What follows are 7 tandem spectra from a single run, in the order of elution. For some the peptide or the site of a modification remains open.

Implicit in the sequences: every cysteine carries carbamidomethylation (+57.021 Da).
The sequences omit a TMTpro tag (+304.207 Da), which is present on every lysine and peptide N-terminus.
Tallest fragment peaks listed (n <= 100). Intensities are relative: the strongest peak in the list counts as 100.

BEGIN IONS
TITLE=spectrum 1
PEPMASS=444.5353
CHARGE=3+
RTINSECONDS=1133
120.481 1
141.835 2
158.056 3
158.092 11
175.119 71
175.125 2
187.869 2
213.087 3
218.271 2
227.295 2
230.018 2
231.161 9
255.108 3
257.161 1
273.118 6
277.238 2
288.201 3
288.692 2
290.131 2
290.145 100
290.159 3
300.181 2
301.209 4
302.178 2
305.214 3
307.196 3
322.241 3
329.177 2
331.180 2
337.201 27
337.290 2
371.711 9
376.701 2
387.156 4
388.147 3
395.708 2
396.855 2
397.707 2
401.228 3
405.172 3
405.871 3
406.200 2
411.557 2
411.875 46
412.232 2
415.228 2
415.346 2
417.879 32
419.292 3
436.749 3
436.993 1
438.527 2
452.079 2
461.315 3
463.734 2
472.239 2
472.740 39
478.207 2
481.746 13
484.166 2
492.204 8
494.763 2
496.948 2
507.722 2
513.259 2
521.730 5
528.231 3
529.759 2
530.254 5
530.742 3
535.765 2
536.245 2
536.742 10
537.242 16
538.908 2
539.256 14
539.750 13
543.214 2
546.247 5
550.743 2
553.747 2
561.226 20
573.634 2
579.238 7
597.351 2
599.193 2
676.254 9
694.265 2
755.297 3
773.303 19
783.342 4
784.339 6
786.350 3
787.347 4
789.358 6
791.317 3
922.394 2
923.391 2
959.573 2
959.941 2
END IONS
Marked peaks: 175.119 -> y1 +R; 290.145 -> y2 +D; 405.172 -> y3 +D; 492.204 -> y4 +S; 461.315 -> b1 +R; 231.161 -> b1(2+); 337.201 -> b3(2+) +PD; 521.730 -> b6(2+) +S[Phospho]SD; 579.238 -> b7(2+) +D; 158.092 -> y1-NH3; 273.118 -> y2-NH3; 388.147 -> y3-NH3; 561.226 -> y5-H3PO4; 676.254 -> y6-H3PO4; 773.303 -> y7-H3PO4; 371.711 -> b4-H3PO4(2+); 415.228 -> b5-H3PO4(2+); 472.740 -> b6-H3PO4(2+); 530.254 -> b7-H3PO4(2+); 411.875 -> p-H3PO4(3+); 438.527 -> p-H2O(3+); 213.087 -> int(PD); 305.214 -> whole tag
Sequence: RPDS[Phospho]SDDR 0.99
Modifications: phosphorylation on S4
Monoisotopic mass: 1330.5839 Da
Cleavages seen: 6 of 7
Protein match: Zinc finger RNA-binding protein (ZFR, Q96KR1)
Position in protein: 718-725
Taxon: Homo sapiens

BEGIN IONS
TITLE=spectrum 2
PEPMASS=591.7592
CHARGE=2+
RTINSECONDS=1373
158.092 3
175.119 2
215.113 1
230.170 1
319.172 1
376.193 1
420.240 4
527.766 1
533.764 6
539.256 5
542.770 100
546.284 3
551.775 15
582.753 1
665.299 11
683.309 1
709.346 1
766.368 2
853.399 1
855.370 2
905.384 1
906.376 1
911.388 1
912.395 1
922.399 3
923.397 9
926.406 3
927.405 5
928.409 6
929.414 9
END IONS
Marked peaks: 175.119 -> y1 +R; 319.172 -> y3 +SG; 376.193 -> y4 +G; 539.256 -> y5 +Y; 420.240 -> b1 +D; 158.092 -> y1-NH3; 215.113 -> y2-NH3; 665.299 -> y7-H3PO4; 546.284 -> b3-H3PO4; 709.346 -> b4-H3PO4; 766.368 -> b5-H3PO4; 853.399 -> b6-H3PO4; 542.770 -> p-H3PO4(2+); 582.753 -> p-H2O(2+)
Sequence: DGS[Phospho]YGSGR 0.99
Modifications: phosphorylation on S3
Monoisotopic mass: 1181.5039 Da
Cleavages seen: 5 of 7
Protein match: Serine/arginine-rich splicing factor 4 (SRSF4, Q08170)
Position in protein: 76-83
Taxon: Homo sapiens

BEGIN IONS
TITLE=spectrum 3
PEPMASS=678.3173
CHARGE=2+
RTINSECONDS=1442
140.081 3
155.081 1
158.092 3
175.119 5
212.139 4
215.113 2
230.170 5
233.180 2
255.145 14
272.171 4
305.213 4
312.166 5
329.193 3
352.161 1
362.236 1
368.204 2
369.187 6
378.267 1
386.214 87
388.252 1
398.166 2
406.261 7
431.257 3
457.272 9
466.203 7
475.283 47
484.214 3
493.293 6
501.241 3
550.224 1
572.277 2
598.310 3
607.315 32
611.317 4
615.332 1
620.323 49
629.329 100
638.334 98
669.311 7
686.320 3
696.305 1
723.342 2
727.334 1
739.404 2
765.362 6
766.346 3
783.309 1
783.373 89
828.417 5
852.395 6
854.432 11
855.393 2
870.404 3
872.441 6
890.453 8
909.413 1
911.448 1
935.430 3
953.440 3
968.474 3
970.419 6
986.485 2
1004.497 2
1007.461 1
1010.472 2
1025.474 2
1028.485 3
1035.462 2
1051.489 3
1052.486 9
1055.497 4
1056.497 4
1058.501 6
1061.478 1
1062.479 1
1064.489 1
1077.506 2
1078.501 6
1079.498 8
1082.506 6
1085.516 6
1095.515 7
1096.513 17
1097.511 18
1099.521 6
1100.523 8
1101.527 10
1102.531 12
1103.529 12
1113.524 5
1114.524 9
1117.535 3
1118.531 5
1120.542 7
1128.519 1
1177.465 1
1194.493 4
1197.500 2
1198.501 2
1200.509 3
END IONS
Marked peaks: 175.119 -> y1 +R; 272.171 -> y2 +P; 329.193 -> y3 +G; 386.214 -> y4 +G; 501.241 -> y5 +D; 572.277 -> y6 +A; 686.320 -> y8 +GG; 783.373 -> y9 +P; 406.261 -> b1 +T; 727.334 -> b4 +S[Phospho]PG; 855.393 -> b6 +GA; 970.419 -> b7 +D; 158.092 -> y1-NH3; 255.145 -> y2-NH3; 312.166 -> y3-NH3; 368.204 -> y4-H2O; 369.187 -> y4-NH3; 484.214 -> y5-NH3; 765.362 -> y9-H2O; 852.395 -> y10-H3PO4; 475.283 -> b2-H3PO4; 766.346 -> b5-H2O; 872.441 -> b7-H3PO4; 986.485 -> b9-H3PO4; 378.267 -> a1; 629.329 -> p-H3PO4(2+); 669.311 -> p-H2O(2+); 155.081 -> int(PG); 398.166 -> int(PGGAD); 305.213 -> whole tag
Sequence: TS[Phospho]PGGADGGPR 0.98
Modifications: phosphorylation on S2
Monoisotopic mass: 1354.6203 Da
Cleavages seen: 10 of 10
Protein match: Dapper homolog 3 (DACT3, Q96B18)
Position in protein: 270-280
Taxon: Homo sapiens

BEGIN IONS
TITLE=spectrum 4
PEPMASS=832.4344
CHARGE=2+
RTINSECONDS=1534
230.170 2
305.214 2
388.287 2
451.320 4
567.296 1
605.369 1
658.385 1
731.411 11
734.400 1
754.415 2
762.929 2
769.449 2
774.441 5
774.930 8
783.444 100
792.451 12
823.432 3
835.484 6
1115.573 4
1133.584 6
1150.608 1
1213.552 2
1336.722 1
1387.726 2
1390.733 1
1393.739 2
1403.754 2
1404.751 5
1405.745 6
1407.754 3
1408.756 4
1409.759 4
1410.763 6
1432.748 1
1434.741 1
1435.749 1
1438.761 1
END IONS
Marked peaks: 451.320 -> y1 +K; 835.484 -> y5; 605.369 -> b3 +SGR; 1213.552 -> b9; 731.411 -> b5-H3PO4; 1115.573 -> b9-H3PO4; 783.444 -> p-H3PO4(2+); 823.432 -> p-H2O(2+); 305.214 -> whole tag
Sequence: SGRGS[Phospho]PTADK 0.90
Modifications: phosphorylation on S5
Monoisotopic mass: 1662.8587 Da
Cleavages seen: 3 of 9

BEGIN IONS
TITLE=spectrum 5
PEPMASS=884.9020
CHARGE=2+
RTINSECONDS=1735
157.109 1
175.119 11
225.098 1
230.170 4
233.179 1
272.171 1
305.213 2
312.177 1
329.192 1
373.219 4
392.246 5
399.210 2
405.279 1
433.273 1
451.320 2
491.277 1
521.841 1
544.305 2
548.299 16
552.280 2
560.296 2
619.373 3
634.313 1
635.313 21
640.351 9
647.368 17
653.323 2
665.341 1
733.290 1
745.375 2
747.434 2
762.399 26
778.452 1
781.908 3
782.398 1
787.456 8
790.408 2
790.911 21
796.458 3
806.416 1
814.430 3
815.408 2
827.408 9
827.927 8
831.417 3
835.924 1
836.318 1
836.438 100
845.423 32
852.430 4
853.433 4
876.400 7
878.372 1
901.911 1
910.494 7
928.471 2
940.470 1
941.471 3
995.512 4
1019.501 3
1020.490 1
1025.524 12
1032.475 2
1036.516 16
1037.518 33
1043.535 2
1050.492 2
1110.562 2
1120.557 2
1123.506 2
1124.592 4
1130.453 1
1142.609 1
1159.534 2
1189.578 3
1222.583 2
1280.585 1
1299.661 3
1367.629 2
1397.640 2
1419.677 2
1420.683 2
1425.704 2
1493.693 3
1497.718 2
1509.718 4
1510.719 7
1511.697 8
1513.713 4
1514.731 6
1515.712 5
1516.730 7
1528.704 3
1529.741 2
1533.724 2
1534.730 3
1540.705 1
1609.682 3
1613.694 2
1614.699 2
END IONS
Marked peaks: 175.119 -> y1 +R; 312.177 -> y2 +H; 399.210 -> y3 +S; 640.351 -> y5 +QI; 852.430 -> y7 +PD; 1036.516 -> y9 +PS; 392.246 -> b1 +S; 552.280 -> b2 +C; 733.290 -> b3 +T[Phospho]; 157.109 -> y1-H2O; 635.313 -> b3-H3PO4; 1159.534 -> b8-H3PO4; 305.213 -> whole tag; 853.433 -> y7 13C
Sequence: SCT[Phospho]PSPDQISHR 0.99
Modifications: phosphorylation on T3
Monoisotopic mass: 1767.7936 Da
Cleavages seen: 8 of 11
Protein match: Zinc finger CCCH-type antiviral protein 1 (ZC3HAV1, Q7Z2W4)
Position in protein: 271-282
Taxon: Homo sapiens

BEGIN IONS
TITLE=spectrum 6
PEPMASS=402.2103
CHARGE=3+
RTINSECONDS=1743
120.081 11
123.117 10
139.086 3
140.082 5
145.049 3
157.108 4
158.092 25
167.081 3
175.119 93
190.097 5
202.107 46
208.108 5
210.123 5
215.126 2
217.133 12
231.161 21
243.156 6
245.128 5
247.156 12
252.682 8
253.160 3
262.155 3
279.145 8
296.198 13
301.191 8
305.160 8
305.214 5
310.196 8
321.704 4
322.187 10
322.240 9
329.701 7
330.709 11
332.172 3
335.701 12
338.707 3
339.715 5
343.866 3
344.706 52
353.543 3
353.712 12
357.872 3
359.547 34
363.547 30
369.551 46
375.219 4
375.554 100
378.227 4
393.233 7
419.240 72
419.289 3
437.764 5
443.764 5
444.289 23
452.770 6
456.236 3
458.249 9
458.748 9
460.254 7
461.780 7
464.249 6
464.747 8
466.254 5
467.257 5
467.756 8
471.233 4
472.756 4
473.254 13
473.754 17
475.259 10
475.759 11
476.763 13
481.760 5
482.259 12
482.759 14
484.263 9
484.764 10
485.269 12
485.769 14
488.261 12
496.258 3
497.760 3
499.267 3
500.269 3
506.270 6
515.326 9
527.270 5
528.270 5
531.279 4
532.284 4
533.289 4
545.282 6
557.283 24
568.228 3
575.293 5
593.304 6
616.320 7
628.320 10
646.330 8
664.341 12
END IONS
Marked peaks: 175.119 -> y1 +R; 322.187 -> y2 +F; 419.240 -> y3 +P; 210.123 -> y3(2+); 231.161 -> b1(2+) +R; 310.196 -> b3(2+) +AS; 157.108 -> y1-H2O; 158.092 -> y1-NH3; 305.160 -> y2-NH3; 488.261 -> y4-H3PO4; 568.228 -> y4-H2O; 575.293 -> y5-H3PO4; 646.330 -> y6-H3PO4; 515.326 -> b2-NH3; 301.191 -> b3-H2O(2+); 344.706 -> b4-H3PO4(2+); 393.233 -> b5-H3PO4(2+); 369.551 -> p-H3PO4(3+); 120.081 -> imm. F; 305.214 -> whole tag
Sequence: RASS[Phospho]PFR 0.70; RAS[Phospho]SPFR 0.30
Localization is not certain.
Protein match: Nucleolar and coiled-body phosphoprotein 1 (NOLC1, Q14978)
Position in protein: 620-626
Taxon: Homo sapiens

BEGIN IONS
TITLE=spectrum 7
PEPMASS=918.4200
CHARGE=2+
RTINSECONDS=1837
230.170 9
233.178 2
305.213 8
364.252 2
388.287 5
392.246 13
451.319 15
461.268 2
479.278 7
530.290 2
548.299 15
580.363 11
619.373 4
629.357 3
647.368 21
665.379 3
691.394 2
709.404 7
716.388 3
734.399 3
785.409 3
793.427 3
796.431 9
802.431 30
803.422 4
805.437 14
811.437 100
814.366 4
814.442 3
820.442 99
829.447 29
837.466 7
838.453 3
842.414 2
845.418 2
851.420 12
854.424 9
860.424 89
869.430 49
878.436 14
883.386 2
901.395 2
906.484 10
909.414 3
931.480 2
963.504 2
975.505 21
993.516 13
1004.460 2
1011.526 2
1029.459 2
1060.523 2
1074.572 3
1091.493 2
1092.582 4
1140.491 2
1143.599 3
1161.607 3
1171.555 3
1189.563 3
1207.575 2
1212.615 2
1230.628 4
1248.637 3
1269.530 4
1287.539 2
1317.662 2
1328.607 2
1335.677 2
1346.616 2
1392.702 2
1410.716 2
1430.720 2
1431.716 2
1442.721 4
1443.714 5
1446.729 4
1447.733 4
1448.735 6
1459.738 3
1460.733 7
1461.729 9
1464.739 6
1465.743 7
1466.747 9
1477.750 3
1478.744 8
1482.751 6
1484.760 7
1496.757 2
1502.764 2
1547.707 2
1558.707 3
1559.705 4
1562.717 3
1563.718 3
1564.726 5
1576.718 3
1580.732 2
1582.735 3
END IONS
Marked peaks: 451.319 -> y1 +K; 580.363 -> y2 +E; 709.404 -> y3 +E; 837.466 -> y4 +Q; 1004.460 -> y5 +S[Phospho]; 1091.493 -> y6 +S; 392.246 -> b1 +S; 479.278 -> b2 +S; 691.394 -> y3-H2O; 820.442 -> y4-NH3; 906.484 -> y5-H3PO4; 993.516 -> y6-H3PO4; 1092.582 -> y7-H3PO4; 1346.616 -> y9-H3PO4; 461.268 -> b2-H2O; 548.299 -> b3-H3PO4; 647.368 -> b4-H3PO4; 734.399 -> b5-H3PO4; 814.366 -> b5-H2O; 901.395 -> b6-H3PO4; 1029.459 -> b7-H3PO4; 1287.539 -> b9-H3PO4; 364.252 -> a1; 869.430 -> p-H3PO4(2+); 909.414 -> p-H2O(2+); 305.213 -> whole tag
Sequence: SSS[Phospho]VSS[Phospho]QEEK 0.95
Modifications: phosphorylation on S3 and phosphorylation on S6
Monoisotopic mass: 1834.8248 Da
Cleavages seen: 8 of 9
Protein match: Tuberin (TSC2, P49815)
Position in protein: 1336-1345
Taxon: Homo sapiens

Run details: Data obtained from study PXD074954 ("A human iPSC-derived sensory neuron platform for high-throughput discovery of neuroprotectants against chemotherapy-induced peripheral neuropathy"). In terms of species, the sample is from Homo sapiens. Sample conditions: run type: fraction series; extract: Fe-NTA phosphopeptide enrichment; fraction: 7. Cleaved with trypsin. How were the spectra acquired? On Orbitrap Ascend, using HCD.